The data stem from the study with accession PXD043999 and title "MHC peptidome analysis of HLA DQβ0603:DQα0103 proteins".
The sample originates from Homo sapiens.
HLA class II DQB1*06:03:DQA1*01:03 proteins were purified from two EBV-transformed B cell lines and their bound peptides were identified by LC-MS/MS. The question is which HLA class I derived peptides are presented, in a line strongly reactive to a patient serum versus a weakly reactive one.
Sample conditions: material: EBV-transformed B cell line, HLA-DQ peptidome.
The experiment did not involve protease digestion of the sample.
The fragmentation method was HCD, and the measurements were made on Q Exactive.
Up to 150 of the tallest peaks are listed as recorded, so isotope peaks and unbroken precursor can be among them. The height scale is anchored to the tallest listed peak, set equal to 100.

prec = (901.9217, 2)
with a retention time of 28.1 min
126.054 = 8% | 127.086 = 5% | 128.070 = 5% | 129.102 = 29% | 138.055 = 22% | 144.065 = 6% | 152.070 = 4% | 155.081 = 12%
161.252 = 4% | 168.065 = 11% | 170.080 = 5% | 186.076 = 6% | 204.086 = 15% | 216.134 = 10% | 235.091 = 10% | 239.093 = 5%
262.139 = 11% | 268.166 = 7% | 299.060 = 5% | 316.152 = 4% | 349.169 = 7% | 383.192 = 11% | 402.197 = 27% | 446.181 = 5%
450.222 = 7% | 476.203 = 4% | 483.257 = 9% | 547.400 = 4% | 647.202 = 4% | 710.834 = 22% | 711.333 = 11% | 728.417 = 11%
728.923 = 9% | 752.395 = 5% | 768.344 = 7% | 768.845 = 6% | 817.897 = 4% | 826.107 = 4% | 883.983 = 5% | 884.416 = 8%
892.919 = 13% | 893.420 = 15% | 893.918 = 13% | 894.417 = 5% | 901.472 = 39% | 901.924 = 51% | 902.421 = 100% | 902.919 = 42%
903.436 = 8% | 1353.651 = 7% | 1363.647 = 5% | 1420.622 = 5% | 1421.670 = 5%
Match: GPIDGPSKSGAEEQTSKD [90%]
Chemical formula: C73H119N21O32; Mass error: -2.3 ppm; Explained intensity: 55%; Bond coverage: 8 of 17; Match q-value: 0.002; Protein match: Trans-Golgi network integral membrane protein 2 (TGOLN2, O43493); Residues: 230-247; Organism: Homo sapiens; Precursor neutral mass: 1801.829 Da
Annotated peaks:
a2	127.086
b2	155.081
y2	262.139
b3	268.166
y3	349.169
b4	383.192
y4	450.222
y14^2+	710.834
y14^2+ isotope	711.333
b8	752.395
y15^2+	768.344
y15^2+ isotope	768.845
prec-H2O^2+	892.919
prec-H2O^2+ isotope	893.420
prec-H2O^2+ 2nd isotope	893.918
prec-H2O^2+ 3rd isotope	894.417
prec^2+	901.924
prec^2+ isotope	902.421
prec^2+ 2nd isotope	902.919
b14	1353.651
y13	1363.647